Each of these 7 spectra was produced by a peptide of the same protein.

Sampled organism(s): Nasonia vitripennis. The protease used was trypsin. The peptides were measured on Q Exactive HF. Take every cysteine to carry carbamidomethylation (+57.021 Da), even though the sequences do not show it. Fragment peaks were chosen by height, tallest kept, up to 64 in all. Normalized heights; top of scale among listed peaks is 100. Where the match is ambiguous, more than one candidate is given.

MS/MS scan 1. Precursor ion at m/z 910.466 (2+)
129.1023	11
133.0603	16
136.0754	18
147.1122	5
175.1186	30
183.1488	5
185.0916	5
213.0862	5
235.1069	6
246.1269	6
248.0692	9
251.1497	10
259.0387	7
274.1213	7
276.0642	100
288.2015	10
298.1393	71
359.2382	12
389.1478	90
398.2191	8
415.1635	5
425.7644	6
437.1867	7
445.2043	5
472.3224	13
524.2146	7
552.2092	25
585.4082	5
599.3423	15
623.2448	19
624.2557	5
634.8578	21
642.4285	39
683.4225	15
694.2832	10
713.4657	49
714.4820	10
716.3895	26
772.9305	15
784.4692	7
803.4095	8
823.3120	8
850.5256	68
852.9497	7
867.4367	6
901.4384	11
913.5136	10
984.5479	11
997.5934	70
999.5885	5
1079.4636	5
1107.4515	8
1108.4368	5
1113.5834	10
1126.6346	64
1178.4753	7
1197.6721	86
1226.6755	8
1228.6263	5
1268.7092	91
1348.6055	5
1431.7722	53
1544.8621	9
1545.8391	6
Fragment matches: 175.1186 = y1; 288.2015 = y2; 359.2382 = y3; 472.3224 = y4; 585.4082 = y5; 642.4285 = y6; 713.4657 = y7; 850.5256 = y8; 425.7644 = y8++; 997.5934 = y9; 1126.6346 = y10; 1197.6721 = y11; 599.3423 = y11++; 1268.7092 = y12; 634.8578 = y12++; 1431.7722 = y13; 716.3895 = y13++; 1544.8621 = y14; 772.9305 = y14++; 852.9497 = y15++; 276.0642 = b2; 389.1478 = b3; 552.2092 = b4; 623.2448 = b5; 694.2832 = b6; 1107.4515 = b9; 1348.6055 = b12; 248.0692 = a2; 524.2146 = a4; 1079.4636 = a9; 235.1069 = internal YA; 246.1269 = internal CL-CO; 274.1213 = internal CL; 437.1867 = internal CLY; 136.0754 = immonium Y
Best match: DCLYAAEFHAGLLALR
Est. probability: 99%

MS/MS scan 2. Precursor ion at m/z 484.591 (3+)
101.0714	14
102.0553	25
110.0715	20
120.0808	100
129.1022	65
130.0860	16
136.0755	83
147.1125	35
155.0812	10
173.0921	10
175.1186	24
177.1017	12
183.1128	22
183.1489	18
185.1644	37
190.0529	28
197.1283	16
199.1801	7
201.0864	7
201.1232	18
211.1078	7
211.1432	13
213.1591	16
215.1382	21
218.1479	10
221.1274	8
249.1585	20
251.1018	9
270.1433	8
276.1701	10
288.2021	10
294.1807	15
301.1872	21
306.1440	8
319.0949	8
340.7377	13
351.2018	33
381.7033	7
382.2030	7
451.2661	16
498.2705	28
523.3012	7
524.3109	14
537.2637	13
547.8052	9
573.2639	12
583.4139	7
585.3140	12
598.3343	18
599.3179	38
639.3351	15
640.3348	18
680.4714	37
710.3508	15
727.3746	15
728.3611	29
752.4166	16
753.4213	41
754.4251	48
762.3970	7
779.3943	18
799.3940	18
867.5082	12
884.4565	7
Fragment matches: 147.1125 = y1; 294.1807 = y2; 351.2018 = y3; 498.2705 = y4; 599.3179 = y5; 728.3611 = y6; 799.3940 = y7; 276.1701 = b2; 129.1022 = y1-H2O; 130.0860 = y1-NH3; 710.3508 = y6-H2O; 306.1440 = internal TFG; 102.0553 = immonium E; 120.0808 = immonium F; 136.0755 = immonium Y
Best match: FKYLTAETFGFK
Est. probability: 99%

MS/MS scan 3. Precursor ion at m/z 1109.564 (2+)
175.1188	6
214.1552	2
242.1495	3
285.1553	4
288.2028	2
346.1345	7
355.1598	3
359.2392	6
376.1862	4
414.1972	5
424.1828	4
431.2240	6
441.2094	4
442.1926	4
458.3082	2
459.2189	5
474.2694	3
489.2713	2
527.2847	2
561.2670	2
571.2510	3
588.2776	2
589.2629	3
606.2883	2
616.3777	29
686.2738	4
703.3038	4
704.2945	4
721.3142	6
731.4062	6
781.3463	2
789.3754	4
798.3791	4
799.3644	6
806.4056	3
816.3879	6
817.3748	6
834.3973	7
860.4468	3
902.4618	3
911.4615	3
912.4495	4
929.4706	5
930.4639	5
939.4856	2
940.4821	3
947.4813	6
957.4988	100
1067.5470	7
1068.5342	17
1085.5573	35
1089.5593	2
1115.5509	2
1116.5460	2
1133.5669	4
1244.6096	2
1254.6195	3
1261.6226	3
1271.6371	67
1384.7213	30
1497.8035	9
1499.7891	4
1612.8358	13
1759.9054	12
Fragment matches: 175.1188 = y1; 288.2028 = y2; 359.2392 = y3; 458.3082 = y4; 616.3777 = y6; 731.4062 = y7; 860.4468 = y8; 957.4988 = y9; 1085.5573 = y10; 1271.6371 = y11; 1384.7213 = y12; 1497.8035 = y13; 1612.8358 = y14; 1759.9054 = y15; 346.1345 = b4; 459.2189 = b5; 606.2883 = b6; 721.3142 = b7; 834.3973 = b8; 947.4813 = b9; 1133.5669 = b10; 1261.6226 = b11; 939.4856 = y9-H2O; 1067.5470 = y10-H2O; 1068.5342 = y10-NH3; 1254.6195 = y11-NH3; 441.2094 = b5-H2O; 442.1926 = b5-NH3; 588.2776 = b6-H2O; 589.2629 = b6-NH3; 703.3038 = b7-H2O; 704.2945 = b7-NH3; 816.3879 = b8-H2O; 817.3748 = b8-NH3; 929.4706 = b9-H2O; 930.4639 = b9-NH3; 1115.5509 = b10-H2O; 431.2240 = a5; 806.4056 = a8; 285.1553 = internal NGL; 355.1598 = internal QPE; 376.1862 = internal LFD; 489.2713 = internal LFDL; 940.4821 = y9-H2O iso1; 1116.5460 = b10-H2O iso1
Best match: SSNGLFDLLWQPEDGTVALR
Est. probability: 99%

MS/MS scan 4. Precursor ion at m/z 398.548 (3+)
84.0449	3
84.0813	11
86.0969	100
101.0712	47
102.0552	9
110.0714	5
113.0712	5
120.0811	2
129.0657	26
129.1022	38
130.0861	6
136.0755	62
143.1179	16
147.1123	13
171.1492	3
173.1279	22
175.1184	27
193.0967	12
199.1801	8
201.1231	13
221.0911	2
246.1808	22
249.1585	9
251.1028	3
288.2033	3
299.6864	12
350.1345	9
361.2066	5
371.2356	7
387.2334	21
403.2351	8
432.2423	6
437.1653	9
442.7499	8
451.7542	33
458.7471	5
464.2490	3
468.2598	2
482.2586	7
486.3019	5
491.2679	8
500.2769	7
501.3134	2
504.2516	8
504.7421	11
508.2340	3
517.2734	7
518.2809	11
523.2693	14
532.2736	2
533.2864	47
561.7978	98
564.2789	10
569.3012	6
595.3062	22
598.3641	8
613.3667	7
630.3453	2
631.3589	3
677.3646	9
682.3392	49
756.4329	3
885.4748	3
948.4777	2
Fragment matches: 175.1184 = y1; 387.2334 = y6++; 451.7542 = y7++; 533.2864 = y8++; 561.7978 = y9++; 129.0657 = b2; 756.4329 = y6-NH3; 885.4748 = y7-NH3; 442.7499 = y7-H2O++; 101.0712 = a2; 193.0967 = internal GY-CO; 221.0911 = internal GY; 350.1345 = internal GYE; 84.0449 = immonium E-H2O; 86.0969 = immonium L/I; 102.0552 = immonium E; 136.0755 = immonium Y
Best match: AGYETIRVER
Est. probability: 99%

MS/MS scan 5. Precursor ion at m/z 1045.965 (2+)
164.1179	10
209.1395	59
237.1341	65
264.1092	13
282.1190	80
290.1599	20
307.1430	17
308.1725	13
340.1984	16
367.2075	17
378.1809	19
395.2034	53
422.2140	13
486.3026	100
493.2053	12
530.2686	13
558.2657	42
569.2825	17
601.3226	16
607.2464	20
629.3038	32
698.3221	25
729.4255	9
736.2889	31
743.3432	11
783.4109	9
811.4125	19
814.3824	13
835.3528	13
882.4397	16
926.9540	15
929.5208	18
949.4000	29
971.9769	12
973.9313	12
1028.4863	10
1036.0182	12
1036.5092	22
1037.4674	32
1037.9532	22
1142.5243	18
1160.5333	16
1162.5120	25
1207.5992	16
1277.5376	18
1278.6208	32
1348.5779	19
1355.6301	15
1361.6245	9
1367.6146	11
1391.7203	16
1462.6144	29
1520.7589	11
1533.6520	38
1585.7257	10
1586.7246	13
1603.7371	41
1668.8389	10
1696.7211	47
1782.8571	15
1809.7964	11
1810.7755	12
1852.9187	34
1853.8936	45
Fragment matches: 307.1430 = y2; 378.1809 = y3; 493.2053 = y4; 607.2464 = y5; 736.2889 = y6; 835.3528 = y7; 949.4000 = y8; 1162.5120 = y10; 1277.5376 = y11; 1348.5779 = y12; 1462.6144 = y13; 1533.6520 = y14; 1696.7211 = y15; 1809.7964 = y16; 973.9313 = y17++; 282.1190 = b3; 395.2034 = b4; 558.2657 = b5; 629.3038 = b6; 743.3432 = b7; 814.3824 = b8; 1142.5243 = b11; 1355.6301 = b13; 264.1092 = b3-H2O; 367.2075 = a4; 530.2686 = a5
Best match: SGHLYANADNVNVENDACK
Est. probability: 99%
Apparently also in the isolation window: HVANFEIAYDAEKDPNKK (2+), giving 237.1341 = b2; 308.1725 = b3; 422.2140 = b4; 486.3026 = y4; 569.2825 = b5; 698.3221 = b6; 729.4255 = y6; 811.4125 = b7; 882.4397 = b8; 1160.5333 = b10; 1207.5992 = y10; 1278.6208 = y11; 1391.7203 = y12; 1520.7589 = y13; 1603.7371 = b14

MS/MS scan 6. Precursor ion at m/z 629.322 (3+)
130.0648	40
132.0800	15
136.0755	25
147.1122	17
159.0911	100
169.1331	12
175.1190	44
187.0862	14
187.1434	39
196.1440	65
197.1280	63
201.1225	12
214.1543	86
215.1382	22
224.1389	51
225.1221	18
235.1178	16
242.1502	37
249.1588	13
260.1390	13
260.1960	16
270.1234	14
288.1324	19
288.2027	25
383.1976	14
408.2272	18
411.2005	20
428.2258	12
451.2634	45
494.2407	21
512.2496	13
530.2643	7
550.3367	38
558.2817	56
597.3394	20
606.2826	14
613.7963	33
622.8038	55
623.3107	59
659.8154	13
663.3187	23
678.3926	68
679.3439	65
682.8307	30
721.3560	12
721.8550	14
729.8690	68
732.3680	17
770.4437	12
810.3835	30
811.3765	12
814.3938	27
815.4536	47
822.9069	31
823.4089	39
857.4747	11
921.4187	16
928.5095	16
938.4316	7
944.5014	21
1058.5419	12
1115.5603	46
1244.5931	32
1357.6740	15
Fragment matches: 175.1190 = y1; 288.2027 = y2; 451.2634 = y3; 550.3367 = y4; 678.3926 = y5; 815.4536 = y6; 408.2272 = y6++; 944.5014 = y7; 1058.5419 = y8; 1115.5603 = y9; 558.2817 = y9++; 1244.5931 = y10; 622.8038 = y10++; 1357.6740 = y11; 679.3439 = y11++; 729.8690 = y12++; 822.9069 = y13++; 242.1502 = b2; 428.2258 = b3; 613.7963 = y10-H2O++; 721.3560 = y12-NH3++; 814.3938 = y13-NH3++; 224.1389 = b2-H2O; 225.1221 = b2-NH3; 411.2005 = b3-NH3; 512.2496 = b4-NH3; 659.8154 = b11-H2O++; 214.1543 = a2; 623.3107 = p-H2O+++; 187.1434 = internal TL-CO; 197.1280 = internal TL-H2O; 215.1382 = internal TL; 260.1390 = internal WT-CO; 270.1234 = internal WT-H2O; 288.1324 = internal WT; 530.2643 = internal WTLE; 136.0755 = immonium Y; 159.0911 = immonium W; 721.8550 = y12-NH3++ iso1; 823.4089 = y13++ iso1
Best match: QLWTLEGNEHQVYLR
Est. probability: 99%

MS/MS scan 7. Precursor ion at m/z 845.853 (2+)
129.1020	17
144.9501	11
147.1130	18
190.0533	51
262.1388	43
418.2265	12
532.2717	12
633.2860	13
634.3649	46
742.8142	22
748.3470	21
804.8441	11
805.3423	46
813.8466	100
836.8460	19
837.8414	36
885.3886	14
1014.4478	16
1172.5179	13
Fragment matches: 147.1130 = y1; 262.1388 = y2; 418.2265 = y4; 532.2717 = y5; 748.3470 = y7; 1014.4478 = y9; 1172.5179 = y11; 190.0533 = b1; 129.1020 = y1-H2O; 742.8142 = y14-NH3++; 813.8466 = p-CH4SO++; 836.8460 = p-H2O++
Best match: [Acetyl]-M[Oxidation]QSNGTEHSENGVDK
Est. probability: 99%

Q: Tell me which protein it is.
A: Fascin-like domain-containing protein (100120455, A0A7M7G902).

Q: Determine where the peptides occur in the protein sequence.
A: MQSNGTEHSENGVDK (1-15), FKYLTAETFGFK (27-38), QLWTLEGNEHQVYLR (50-64), DCLYAAEFHAGLLALR (225-240), SSNGLFDLLWQPEDGTVALR (347-366), SGHLYANADNVNVENDACK (378-396), AGYETIRVER (431-440).

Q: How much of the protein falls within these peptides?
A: They account for 107 of the protein's 517 residues (21%).